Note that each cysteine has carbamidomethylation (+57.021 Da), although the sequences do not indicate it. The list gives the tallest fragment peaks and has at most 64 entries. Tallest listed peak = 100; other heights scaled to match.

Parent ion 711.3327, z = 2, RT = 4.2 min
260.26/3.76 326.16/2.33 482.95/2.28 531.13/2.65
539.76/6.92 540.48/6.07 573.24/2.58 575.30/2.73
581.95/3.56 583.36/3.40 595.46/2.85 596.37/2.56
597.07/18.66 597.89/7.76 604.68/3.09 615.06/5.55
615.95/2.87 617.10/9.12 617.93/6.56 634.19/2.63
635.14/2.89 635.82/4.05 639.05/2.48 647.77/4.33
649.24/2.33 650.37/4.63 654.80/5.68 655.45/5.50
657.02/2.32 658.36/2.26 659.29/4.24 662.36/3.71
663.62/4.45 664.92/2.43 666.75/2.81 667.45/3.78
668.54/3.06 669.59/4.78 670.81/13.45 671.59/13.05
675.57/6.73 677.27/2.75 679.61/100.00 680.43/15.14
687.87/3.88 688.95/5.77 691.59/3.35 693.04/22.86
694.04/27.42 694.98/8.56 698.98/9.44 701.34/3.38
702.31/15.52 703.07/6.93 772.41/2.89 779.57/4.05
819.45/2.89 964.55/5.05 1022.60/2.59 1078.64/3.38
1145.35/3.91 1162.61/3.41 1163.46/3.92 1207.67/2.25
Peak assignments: y2 +IK at 260.26, y5 +M(+15.99)NE at 650.37, y8 +GKE at 964.55, y10 +GG at 1078.64, y11 +E at 1207.67, b8 at 772.41, b11 +M(+15.99)NE at 1162.61, b3-18 at 326.16, b11-17 at 1145.35, parent-18^2 at 702.31
Sequence: (+42.01)-ATEGGGKEM(+15.99)NEIK
Conf.: 0.90
Mods: acetylation on the N-terminus and oxidation on M9; Theoretical neutral mass: 1420.6504 Da; Error: +0.3 ppm; Matched intensity: 10%; Bond coverage: 5 of 12; Species: Mus musculus; Precursor neutral mass: 1420.651 Da; Stretches of unproven order: A1-T2, G6-E8, M9-E11, I12-K13

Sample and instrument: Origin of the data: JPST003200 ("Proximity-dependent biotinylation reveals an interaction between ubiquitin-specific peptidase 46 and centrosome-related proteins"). Sample: Mus musculus. Sample conditions: strain: Neuro2a; material: cells; treatment: biotin; extract: streptavidin pull-down, SDS-PAGE gel slice, in-gel trypsin digest; method: nanoLC C18, LTQ-Orbitrap Velos Pro, data-dependent CID. Proteins were cut into peptides with trypsin. Fragment tolerance: 0.5 m/z.